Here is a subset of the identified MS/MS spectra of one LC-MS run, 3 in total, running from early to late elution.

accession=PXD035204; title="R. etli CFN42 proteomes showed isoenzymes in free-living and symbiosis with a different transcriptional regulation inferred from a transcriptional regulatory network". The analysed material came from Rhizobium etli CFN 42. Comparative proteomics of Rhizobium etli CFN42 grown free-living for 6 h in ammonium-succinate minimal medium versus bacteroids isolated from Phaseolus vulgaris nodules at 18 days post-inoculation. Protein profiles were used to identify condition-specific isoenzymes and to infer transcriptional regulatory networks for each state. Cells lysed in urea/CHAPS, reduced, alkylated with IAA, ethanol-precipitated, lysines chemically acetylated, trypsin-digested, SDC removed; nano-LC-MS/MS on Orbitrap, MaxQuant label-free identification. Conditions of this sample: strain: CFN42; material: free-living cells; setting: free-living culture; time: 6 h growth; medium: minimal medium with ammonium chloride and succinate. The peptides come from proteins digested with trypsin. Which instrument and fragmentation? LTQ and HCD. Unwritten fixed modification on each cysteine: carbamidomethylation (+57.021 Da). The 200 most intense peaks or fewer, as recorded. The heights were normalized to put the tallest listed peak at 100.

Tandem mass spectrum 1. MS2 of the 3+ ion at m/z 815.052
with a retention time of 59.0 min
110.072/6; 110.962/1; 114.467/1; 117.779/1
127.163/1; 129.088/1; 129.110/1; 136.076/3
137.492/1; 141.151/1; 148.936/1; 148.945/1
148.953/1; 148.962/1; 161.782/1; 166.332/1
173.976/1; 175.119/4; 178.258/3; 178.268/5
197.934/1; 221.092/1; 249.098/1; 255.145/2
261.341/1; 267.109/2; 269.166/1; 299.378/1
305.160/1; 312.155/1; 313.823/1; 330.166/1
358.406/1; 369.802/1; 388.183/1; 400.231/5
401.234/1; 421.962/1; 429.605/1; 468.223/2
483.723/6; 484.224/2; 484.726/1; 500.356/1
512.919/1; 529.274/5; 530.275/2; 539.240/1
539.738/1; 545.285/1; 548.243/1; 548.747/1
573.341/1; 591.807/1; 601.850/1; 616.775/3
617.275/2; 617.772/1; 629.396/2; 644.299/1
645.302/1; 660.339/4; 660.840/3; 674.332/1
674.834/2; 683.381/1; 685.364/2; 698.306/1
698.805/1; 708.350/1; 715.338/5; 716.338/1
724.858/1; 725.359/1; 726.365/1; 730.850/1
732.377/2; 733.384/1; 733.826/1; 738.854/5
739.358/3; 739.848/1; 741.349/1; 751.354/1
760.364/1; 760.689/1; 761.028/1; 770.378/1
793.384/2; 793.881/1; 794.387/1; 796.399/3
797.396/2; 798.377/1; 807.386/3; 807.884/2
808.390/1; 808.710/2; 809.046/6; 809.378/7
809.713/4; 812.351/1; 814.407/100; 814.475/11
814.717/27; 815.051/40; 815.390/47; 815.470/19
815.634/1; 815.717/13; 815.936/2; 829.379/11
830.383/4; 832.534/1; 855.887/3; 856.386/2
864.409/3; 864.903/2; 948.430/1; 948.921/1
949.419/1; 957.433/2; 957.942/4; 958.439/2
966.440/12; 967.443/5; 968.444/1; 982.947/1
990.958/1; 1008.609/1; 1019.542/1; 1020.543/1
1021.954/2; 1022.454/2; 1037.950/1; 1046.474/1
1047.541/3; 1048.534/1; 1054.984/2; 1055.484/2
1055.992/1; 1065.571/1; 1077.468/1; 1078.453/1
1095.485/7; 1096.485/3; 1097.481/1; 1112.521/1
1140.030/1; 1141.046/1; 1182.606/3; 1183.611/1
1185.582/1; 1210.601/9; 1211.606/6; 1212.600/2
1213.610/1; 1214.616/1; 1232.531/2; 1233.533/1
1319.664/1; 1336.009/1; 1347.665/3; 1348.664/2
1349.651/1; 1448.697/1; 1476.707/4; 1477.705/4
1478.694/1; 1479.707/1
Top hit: YGIQNRPFAYHEHNADEAGPR as its M+1 isotope 99%
Mods: none; Explained intensity: 64%; Backbone bonds with an ion: 16 of 20; Source protein: Ribosomal RNA small subunit methyltransferase I (rsmI, Q2KDE5)
Ion assignments: 110.072 -> imm(H); 136.076 -> imm(Y); 175.119 -> y1; 221.092 -> b2; 249.098 -> internal HE-H2O; 255.145 -> y2-NH3; 267.109 -> internal HE; 400.231 -> y4; 401.234 -> y4 M+1; 483.723 -> y9++; 484.224 -> y9++ M+1; 484.726 -> y9++ M+2; 529.274 -> y5; 530.275 -> y5 M+1; 539.240 -> y10-H2O++; 539.738 -> y10-H2O++ M+1; 548.243 -> y10++; 548.747 -> y10++ M+1; 616.775 -> y11++; 617.275 -> y11++ M+1; 617.772 -> y11++ M+2; 644.299 -> y6; 645.302 -> y6 M+1; 674.332 -> b11++; 674.834 -> b11++ M+1; 698.306 -> y12++; 698.805 -> y12++ M+1; 715.338 -> y7; 716.338 -> y7 M+1; 732.377 -> b6; 733.384 -> b6 M+1; 733.826 -> y13++; 738.854 -> b12++; 739.358 -> b12++ M+1; 760.364 -> y20+++; 798.377 -> b13-H2O++; 807.386 -> b13++; 807.884 -> b13++ M+1; 808.390 -> b13++ M+2; 808.710 -> parent-H2O+++; 809.046 -> parent-NH3+++; 809.378 -> parent-NH3+++ M+1; 809.713 -> parent-NH3+++ M+2; 812.351 -> y8-NH3; 814.717 -> parent+++; 815.051 -> parent+++ M+1; 815.390 -> parent+++ M+2; 815.717 -> parent+++ M+3; 829.379 -> y8; 830.383 -> y8 M+1; 855.887 -> y15++; 856.386 -> y15++ M+1; 864.409 -> b14++; 864.903 -> b14++ M+1; 948.430 -> y9-H2O; 949.419 -> y9-NH3; 957.433 -> b16++; 957.942 -> b16++ M+1; 958.439 -> b16++ M+2; 966.440 -> y9; 967.443 -> y9 M+1; 968.444 -> y9 M+2; 990.958 -> y17++; 1019.542 -> a9; 1020.543 -> a9 M+1; 1021.954 -> b17++; 1022.454 -> b17++ M+1; 1046.474 -> y18-NH3++; 1047.541 -> b9; 1054.984 -> y18++; 1055.484 -> y18++ M+1; 1055.992 -> y18++ M+2; 1077.468 -> y10-H2O; 1078.453 -> y10-NH3; 1095.485 -> y10; 1096.485 -> y10 M+1; 1097.481 -> y10 M+2; 1140.030 -> y20++; 1182.606 -> a10; 1183.611 -> a10 M+1; 1210.601 -> b10; 1211.606 -> b10 M+1; 1212.600 -> b10 M+2; 1213.610 -> b10 M+3; 1232.531 -> y11; 1233.533 -> y11 M+1; 1319.664 -> a11; 1347.665 -> b11; 1348.664 -> b11 M+1; 1476.707 -> b12; 1477.705 -> b12 M+1

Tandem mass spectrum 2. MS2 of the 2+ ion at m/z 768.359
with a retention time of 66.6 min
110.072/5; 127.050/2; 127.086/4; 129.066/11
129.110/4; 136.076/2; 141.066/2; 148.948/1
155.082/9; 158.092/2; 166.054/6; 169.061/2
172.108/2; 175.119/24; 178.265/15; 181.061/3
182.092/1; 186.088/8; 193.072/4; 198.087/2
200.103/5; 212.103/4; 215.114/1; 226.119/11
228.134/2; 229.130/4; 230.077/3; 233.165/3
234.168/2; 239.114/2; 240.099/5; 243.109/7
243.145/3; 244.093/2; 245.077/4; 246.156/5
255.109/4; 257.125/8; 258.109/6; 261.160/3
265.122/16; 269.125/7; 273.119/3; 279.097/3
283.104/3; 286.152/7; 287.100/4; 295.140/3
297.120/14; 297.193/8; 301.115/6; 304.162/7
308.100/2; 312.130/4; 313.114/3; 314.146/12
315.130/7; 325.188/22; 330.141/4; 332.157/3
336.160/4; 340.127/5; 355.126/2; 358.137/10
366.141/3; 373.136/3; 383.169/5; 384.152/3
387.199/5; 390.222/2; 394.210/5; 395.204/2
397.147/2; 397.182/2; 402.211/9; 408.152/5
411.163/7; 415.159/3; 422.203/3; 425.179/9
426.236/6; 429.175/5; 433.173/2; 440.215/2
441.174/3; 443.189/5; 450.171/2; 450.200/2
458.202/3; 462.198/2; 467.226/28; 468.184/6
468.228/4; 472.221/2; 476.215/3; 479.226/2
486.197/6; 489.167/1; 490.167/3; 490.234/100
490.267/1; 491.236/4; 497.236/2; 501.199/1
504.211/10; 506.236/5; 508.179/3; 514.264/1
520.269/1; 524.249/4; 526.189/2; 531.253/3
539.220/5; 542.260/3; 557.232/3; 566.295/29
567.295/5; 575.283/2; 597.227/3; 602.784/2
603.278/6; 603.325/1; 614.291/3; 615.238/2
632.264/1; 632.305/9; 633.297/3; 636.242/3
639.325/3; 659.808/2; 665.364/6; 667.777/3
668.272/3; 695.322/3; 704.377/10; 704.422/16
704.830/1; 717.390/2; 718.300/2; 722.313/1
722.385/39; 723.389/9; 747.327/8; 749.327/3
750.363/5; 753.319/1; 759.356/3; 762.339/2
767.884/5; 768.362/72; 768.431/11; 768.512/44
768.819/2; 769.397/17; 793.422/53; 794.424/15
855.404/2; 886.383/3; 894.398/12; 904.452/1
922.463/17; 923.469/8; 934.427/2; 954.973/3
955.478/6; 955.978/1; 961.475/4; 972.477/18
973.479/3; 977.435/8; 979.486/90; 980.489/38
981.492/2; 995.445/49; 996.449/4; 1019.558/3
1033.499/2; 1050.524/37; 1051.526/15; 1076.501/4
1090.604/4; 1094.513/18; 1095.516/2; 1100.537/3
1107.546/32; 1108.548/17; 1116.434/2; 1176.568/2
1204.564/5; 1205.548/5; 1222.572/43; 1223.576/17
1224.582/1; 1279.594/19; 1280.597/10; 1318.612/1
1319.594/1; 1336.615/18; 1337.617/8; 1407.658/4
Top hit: GAAGGN(deam)GAGEAGVVYER 99%
Mods: deamidation on N6; Explained intensity: 53%; Backbone bonds with an ion: 15 of 16; Source protein: Hypothetical conserved protein (RHE_CH03849, Q2K3J0)
Ion assignments: 129.066 -> b2; 136.076 -> imm(Y); 158.092 -> y1-NH3; 172.108 -> a3; 175.119 -> y1; 182.092 -> b3-H2O; 186.088 -> internal AGG; 200.103 -> b3; 228.134 -> internal AGV; 229.130 -> a4; 230.077 -> internal GGN(deam); 239.114 -> b4-H2O; 240.099 -> internal AGE-H2O; 244.093 -> internal N(deam)GA; 257.125 -> b4; 258.109 -> internal AGE; 286.152 -> y2-H2O; 287.100 -> internal GGN(deam)G; 301.115 -> internal AGGN(deam); 304.162 -> y2; 314.146 -> b5; 315.130 -> internal GAGE; 411.163 -> b6-H2O; 429.175 -> b6; 450.200 -> y3-NH3; 458.202 -> a7; 467.226 -> y3; 468.184 -> b7-H2O; 468.228 -> y3 M+1; 486.197 -> b7; 539.220 -> b8-H2O; 557.232 -> b8; 566.295 -> y4; 567.295 -> y4 M+1; 597.227 -> b9-NH3; 602.784 -> y12-H2O++; 603.278 -> y12-NH3++; 659.808 -> y14-H2O++; 665.364 -> y5; 695.322 -> y15-H2O++; 704.377 -> y6-H2O; 722.385 -> y6; 723.389 -> y6 M+1; 759.356 -> parent-H2O++; 768.362 -> parent++; 793.422 -> y7; 794.424 -> y7 M+1; 904.452 -> y8-H2O; 922.463 -> y8; 923.469 -> y8 M+1; 961.475 -> y9-H2O; 979.486 -> y9; 980.489 -> y9 M+1; 981.492 -> y9 M+2; 1033.499 -> y10-NH3; 1050.524 -> y10; 1051.526 -> y10 M+1; 1107.546 -> y11; 1108.548 -> y11 M+1; 1204.564 -> y12-H2O; 1205.548 -> y12-NH3; 1222.572 -> y12; 1223.576 -> y12 M+1; 1224.582 -> y12 M+2; 1279.594 -> y13; 1280.597 -> y13 M+1; 1318.612 -> y14-H2O; 1319.594 -> y14-NH3; 1336.615 -> y14; 1337.617 -> y14 M+1; 1407.658 -> y15

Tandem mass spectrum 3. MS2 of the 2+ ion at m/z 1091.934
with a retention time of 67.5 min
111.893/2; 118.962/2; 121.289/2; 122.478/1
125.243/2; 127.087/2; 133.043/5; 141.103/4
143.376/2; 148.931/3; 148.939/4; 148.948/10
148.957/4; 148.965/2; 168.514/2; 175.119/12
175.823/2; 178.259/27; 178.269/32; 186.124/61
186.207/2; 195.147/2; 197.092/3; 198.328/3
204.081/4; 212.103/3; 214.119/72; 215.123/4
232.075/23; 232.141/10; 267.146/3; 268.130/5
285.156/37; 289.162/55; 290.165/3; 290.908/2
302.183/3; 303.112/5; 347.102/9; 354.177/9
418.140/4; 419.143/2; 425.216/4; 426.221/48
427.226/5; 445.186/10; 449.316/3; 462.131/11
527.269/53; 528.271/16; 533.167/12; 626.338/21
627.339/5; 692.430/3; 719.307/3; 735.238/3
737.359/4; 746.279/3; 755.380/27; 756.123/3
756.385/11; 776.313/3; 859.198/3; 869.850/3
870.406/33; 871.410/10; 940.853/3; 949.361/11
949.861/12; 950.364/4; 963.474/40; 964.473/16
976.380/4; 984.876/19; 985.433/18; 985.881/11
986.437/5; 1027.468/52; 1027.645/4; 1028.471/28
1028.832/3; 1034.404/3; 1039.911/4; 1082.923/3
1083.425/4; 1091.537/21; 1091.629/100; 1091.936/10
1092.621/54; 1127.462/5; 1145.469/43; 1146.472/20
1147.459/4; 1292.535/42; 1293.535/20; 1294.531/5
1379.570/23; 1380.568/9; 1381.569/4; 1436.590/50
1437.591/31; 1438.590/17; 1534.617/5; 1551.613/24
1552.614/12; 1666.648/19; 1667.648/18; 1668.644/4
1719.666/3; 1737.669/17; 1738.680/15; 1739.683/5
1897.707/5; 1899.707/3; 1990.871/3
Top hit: NVACADDGSFCDDEVTHGGR as its M+1 isotope 99%
Mods: only the fixed ones; Explained intensity: 66%; Backbone bonds with an ion: 19 of 19; Source protein: Probable heat resistant agglutinin 1 protein (RHE_CH03456, Q2K4M4)
Ion assignments: 133.043 -> imm(C(cam)); 175.119 -> y1; 186.124 -> a2; 197.092 -> b2-NH3; 204.081 -> internal AC-CO; 214.119 -> b2; 215.123 -> b2 M+1; 232.075 -> internal AC; 232.141 -> y2; 267.146 -> b3-H2O; 268.130 -> b3-NH3; 285.156 -> b3; 289.162 -> y3; 290.165 -> y3 M+1; 303.112 -> internal ACA; 347.102 -> internal CAD; 418.140 -> internal ACAD; 419.143 -> internal ACAD M+1; 426.221 -> y4; 427.226 -> y4 M+1; 445.186 -> b4; 462.131 -> internal CADD; 527.269 -> y5; 528.271 -> y5 M+1; 626.338 -> y6; 627.339 -> y6 M+1; 746.279 -> b7; 755.380 -> y7; 756.385 -> y7 M+1; 776.313 -> y14++; 870.406 -> y8; 871.410 -> y8 M+1; 940.853 -> y17-NH3++; 949.361 -> y17++; 949.861 -> y17++ M+1; 950.364 -> y17++ M+2; 984.876 -> y18++; 985.433 -> y9; 986.437 -> y9 M+1; 1034.404 -> y19++; 1082.923 -> parent-NH3++; 1083.425 -> parent-NH3++ M+1; 1127.462 -> y10-H2O; 1145.469 -> y10; 1146.472 -> y10 M+1; 1292.535 -> y11; 1293.535 -> y11 M+1; 1294.531 -> y11 M+2; 1379.570 -> y12; 1380.568 -> y12 M+1; 1381.569 -> y12 M+2; 1436.590 -> y13; 1437.591 -> y13 M+1; 1438.590 -> y13 M+2; 1551.613 -> y14; 1552.614 -> y14 M+1; 1666.648 -> y15; 1667.648 -> y15 M+1; 1668.644 -> y15 M+2; 1719.666 -> y16-H2O; 1737.669 -> y16; 1738.680 -> y16 M+1; 1739.683 -> y16 M+2; 1897.707 -> y17